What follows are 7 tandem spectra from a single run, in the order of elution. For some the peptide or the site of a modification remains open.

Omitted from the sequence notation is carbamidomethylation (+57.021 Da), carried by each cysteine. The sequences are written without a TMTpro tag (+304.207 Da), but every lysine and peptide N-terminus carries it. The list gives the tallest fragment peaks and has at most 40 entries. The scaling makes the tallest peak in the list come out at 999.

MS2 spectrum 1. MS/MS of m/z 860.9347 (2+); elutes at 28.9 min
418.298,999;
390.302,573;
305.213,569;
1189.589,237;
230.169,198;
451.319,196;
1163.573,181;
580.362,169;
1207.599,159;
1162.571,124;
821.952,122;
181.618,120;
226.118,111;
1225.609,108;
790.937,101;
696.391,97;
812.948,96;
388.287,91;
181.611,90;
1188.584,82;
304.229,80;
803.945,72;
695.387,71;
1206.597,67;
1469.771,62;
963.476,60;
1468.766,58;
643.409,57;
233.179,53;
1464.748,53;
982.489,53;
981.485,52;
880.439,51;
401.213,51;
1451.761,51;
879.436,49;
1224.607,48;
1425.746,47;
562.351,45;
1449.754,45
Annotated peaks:
m/z 305.213: tag ion
m/z 390.302: a(1)
m/z 418.298: b(1)
m/z 451.319: y(1)
m/z 562.351: y(2)-H2O
m/z 580.362: y(2)
m/z 643.409: b(3)
m/z 695.387: y(3)
m/z 879.436: y(5)-H3PO4
m/z 880.439: y(5)-H3PO4 M+1
Proposed peptides:
  LPQTS(+79.97)DDEK: 0.80
  LPQT(+79.97)SDDEK: 0.15

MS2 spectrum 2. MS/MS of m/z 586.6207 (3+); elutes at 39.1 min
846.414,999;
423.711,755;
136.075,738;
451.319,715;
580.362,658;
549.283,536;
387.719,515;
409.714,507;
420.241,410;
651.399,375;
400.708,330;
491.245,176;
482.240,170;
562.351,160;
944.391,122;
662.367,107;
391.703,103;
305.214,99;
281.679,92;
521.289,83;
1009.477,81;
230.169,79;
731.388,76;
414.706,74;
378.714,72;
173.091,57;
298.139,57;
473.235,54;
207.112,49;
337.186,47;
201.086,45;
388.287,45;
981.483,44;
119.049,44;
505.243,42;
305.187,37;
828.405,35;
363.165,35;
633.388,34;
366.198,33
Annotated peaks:
m/z 136.075: imm. Y
m/z 173.091: int AE-CO
m/z 201.086: int AE
m/z 281.679: y(2)-H2O++
m/z 305.214: tag ion
m/z 420.241: b(1)
m/z 451.319: y(1)
m/z 521.289: a(2)
m/z 549.283: b(2)
m/z 562.351: y(2)-H2O
m/z 580.362: y(2)
m/z 633.388: y(3)-H2O
m/z 651.399: y(3)
m/z 662.367: b(3)
m/z 731.388: b(4)-H3PO4
m/z 846.414: b(5)-H3PO4
m/z 944.391: b(5)
m/z 1009.477: b(6)-H3PO4
Proposed peptides:
  DELS(+79.97)DYAEK: 0.99
Monoisotopic mass: 1756.8418 Da
Error: -0.8 ppm
Residues whose order the peaks leave open: S4-D5

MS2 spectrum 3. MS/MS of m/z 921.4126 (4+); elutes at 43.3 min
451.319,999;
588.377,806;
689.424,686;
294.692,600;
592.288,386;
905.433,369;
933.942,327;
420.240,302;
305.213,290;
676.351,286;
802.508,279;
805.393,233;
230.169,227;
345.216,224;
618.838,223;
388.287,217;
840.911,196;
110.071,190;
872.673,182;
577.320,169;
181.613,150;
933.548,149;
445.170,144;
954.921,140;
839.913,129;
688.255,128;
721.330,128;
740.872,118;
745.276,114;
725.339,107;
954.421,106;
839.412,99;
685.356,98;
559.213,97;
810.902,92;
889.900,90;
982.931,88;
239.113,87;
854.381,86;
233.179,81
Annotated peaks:
m/z 110.071: imm. H
m/z 239.113: int TH
m/z 294.692: y(2)++
m/z 305.213: tag ion
m/z 345.216: y(3)++
m/z 420.240: b(1)
m/z 451.319: y(1)
m/z 577.320: b(5)++
m/z 588.377: y(2)
m/z 592.288: b(3)
m/z 618.838: b(6)-H3PO4++
m/z 676.351: b(7)-H3PO4++
m/z 689.424: y(3)
m/z 721.330: b(4)
m/z 725.339: b(7)++
m/z 740.872: b(8)-H3PO4++
m/z 802.508: y(4)
m/z 805.393: b(9)-H3PO4++
m/z 810.902: y(11)-H3PO4++
m/z 839.412: y(12)-H3PO4++
m/z 839.913: y(12)-H3PO4++ M+1
m/z 840.911: b(10)-H3PO4++
m/z 854.381: b(9)++
m/z 889.900: b(10)++
m/z 905.433: b(11)-H3PO4++
m/z 933.548: y(5)
m/z 933.942: b(12)-H3PO4++
m/z 954.421: b(11)++
m/z 954.921: b(11)++ M+1
m/z 982.931: b(12)++
Proposed peptides:
  DGDEKT(+79.97)DEEAEGPYS(+79.97)DNEMLTHK: 0.95
Monoisotopic mass: 3681.6252 Da
Error: -1.1 ppm
Residues whose order the peaks leave open: G2-D3, T6-D7, P13-E18

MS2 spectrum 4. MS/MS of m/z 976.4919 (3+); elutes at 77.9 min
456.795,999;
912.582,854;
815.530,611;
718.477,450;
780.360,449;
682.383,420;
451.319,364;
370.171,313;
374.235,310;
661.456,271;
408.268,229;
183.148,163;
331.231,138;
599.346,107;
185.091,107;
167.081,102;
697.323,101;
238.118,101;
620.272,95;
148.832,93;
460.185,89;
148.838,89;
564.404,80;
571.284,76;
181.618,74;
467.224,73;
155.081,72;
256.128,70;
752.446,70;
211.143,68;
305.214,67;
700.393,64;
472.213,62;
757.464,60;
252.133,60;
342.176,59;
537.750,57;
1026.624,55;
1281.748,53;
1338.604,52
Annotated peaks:
m/z 155.081: int PG
m/z 167.081: int PS-H2O
m/z 183.148: int PL-CO
m/z 185.091: int PS
m/z 211.143: int PL
m/z 238.118: int PSA-H2O
m/z 252.133: int PPG
m/z 256.128: int PSA
m/z 305.214: tag ion
m/z 331.231: y(3)++
m/z 370.171: int PSAN
m/z 408.268: y(5)++
m/z 451.319: y(1)
m/z 456.795: y(6)++
m/z 460.185: int PSQM(+15.99)
m/z 467.224: int PSANP
m/z 472.213: b(1)
m/z 564.404: y(2)
m/z 599.346: b(3)-H3PO4
m/z 661.456: y(3)
m/z 697.323: b(3)
m/z 718.477: y(4)
m/z 780.360: b(4)-H3PO4
m/z 815.530: y(5)
m/z 912.582: y(6)
m/z 1026.624: y(7)
m/z 1281.748: y(10)
m/z 1338.604: b(9)-H3PO4
Proposed peptides:
  S(+79.97)PQT(+79.97)PSQM(+15.99)VPLPSANPPGPLK: 0.60
  S(+79.97)PQTPS(+79.97)QM(+15.99)VPLPSANPPGPLK: 0.40

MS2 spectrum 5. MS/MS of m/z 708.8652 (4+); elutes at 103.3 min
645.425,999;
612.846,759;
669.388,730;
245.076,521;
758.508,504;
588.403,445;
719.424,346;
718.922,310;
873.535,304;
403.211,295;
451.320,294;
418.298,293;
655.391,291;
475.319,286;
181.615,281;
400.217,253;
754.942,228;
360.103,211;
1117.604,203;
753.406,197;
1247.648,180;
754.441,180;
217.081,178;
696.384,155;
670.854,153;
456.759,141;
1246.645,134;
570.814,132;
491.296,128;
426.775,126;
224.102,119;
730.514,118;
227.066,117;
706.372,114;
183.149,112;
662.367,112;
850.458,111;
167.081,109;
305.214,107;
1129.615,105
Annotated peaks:
m/z 305.214: tag ion
m/z 403.211: y(3)
m/z 426.775: b(2)++
m/z 491.296: b(3)++
m/z 612.846: b(5)++
m/z 669.388: b(6)++
m/z 696.384: y(6)-H3PO4
m/z 718.922: b(7)++
m/z 719.424: b(7)++ M+1
m/z 753.406: y(7)-H3PO4
m/z 754.441: b(8)++
m/z 754.942: b(8)++ M+1
m/z 850.458: y(8)-H3PO4
Proposed peptides:
  KDEWGLVAPIS(+79.97)PGPLT(+79.97)PMR: 0.99
Monoisotopic mass: 2831.4343 Da
Error: -0.9 ppm
Residues whose order the peaks leave open: K1-D2, W4-G5, P9-T16, P17-R19

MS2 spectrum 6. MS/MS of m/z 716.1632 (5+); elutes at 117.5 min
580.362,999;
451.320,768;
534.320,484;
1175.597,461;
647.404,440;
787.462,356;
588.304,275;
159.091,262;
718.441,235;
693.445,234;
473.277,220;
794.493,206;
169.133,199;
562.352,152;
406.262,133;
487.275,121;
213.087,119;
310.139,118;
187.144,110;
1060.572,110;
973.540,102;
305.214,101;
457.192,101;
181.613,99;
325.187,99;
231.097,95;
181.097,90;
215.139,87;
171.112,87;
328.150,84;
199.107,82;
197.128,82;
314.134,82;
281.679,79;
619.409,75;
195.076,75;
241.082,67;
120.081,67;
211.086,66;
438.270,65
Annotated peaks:
m/z 159.091: imm. W
m/z 169.133: int PV-CO
m/z 171.112: int VA
m/z 181.097: int PT-H2O
m/z 187.144: int TL-CO
m/z 197.128: int PV
m/z 199.107: int PT
m/z 213.087: int DP
m/z 215.139: int TL
m/z 231.097: int TE
m/z 281.679: y(2)-H2O++
m/z 305.214: tag ion
m/z 310.139: int PTE-H2O
m/z 314.134: int DPT
m/z 325.187: int GPVA
m/z 328.150: int PTE
m/z 406.262: b(1)
m/z 438.270: int PVAGI
m/z 451.320: y(1)
m/z 457.192: int PTEE
m/z 534.320: b(2)
m/z 562.352: y(2)-H2O
m/z 580.362: y(2)
m/z 619.409: a(3)
m/z 647.404: b(3)
m/z 693.445: y(3)
m/z 718.441: b(4)
m/z 787.462: b(5)-H3PO4
m/z 794.493: y(4)
m/z 973.540: b(6)-H3PO4
m/z 1060.572: b(7)-H3PO4
m/z 1175.597: b(8)-H3PO4
Proposed peptides:
  TQLAS(+79.97)WSDPTEETGPVAGILDTETLEK: 0.85
Monoisotopic mass: 3575.7781 Da
Error: +0.4 ppm
Residues whose order the peaks leave open: S5-E23

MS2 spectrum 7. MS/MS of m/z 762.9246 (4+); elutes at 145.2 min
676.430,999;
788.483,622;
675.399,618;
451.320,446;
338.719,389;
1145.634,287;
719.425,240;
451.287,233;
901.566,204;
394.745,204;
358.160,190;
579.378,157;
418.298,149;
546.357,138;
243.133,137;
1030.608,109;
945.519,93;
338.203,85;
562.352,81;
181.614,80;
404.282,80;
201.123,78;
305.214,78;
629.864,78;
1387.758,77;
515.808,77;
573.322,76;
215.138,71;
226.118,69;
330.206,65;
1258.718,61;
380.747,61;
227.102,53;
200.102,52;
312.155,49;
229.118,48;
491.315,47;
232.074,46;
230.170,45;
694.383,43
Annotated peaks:
m/z 200.102: int AQ
m/z 201.123: int VT
m/z 215.138: int TL
m/z 226.118: int PQ
m/z 229.118: int DL
m/z 232.074: int CA
m/z 243.133: int EI
m/z 305.214: tag ion
m/z 330.206: y(3)-NH3++
m/z 338.719: y(3)++
m/z 358.160: int IED
m/z 418.298: b(1)
m/z 451.320: y(1)
m/z 546.357: b(2)
m/z 562.352: y(2)-NH3
m/z 579.378: y(2)
m/z 675.399: b(3)
m/z 676.430: y(3)
m/z 788.483: b(4)
m/z 901.566: b(5)
m/z 1030.608: b(6)
m/z 1145.634: b(7)
m/z 1258.718: b(8)
m/z 1387.758: b(9)
Proposed peptides:
  IQEIIEDLEAQVTLECAIPQK: 0.99
Monoisotopic mass: 3047.6710 Da
Error: -0.6 ppm
Residues whose order the peaks leave open: A10-I18

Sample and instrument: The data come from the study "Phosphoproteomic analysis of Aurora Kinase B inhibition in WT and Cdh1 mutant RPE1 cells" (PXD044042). Sample organism: Homo sapiens. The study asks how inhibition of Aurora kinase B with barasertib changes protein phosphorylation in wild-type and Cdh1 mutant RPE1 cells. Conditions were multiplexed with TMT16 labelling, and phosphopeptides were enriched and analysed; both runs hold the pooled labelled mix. Urea lysis, reduction/alkylation, LysC/trypsin digestion, TMT16 labelling, pooling, Fe-NTA phosphopeptide enrichment, StageTip desalting; hrMS2 on Orbitrap Eclipse (flow-through fractionated by basic reverse phase for RTS-SPS-MS3). Sample details: strain: RPE1; material: cells; tmt mix: wild type and Cdh1 mutant, barasertib and untreated. The enzyme used for digestion was trypsin. The peptide ions were fragmented by HCD; the mass spectrometer was Orbitrap Eclipse.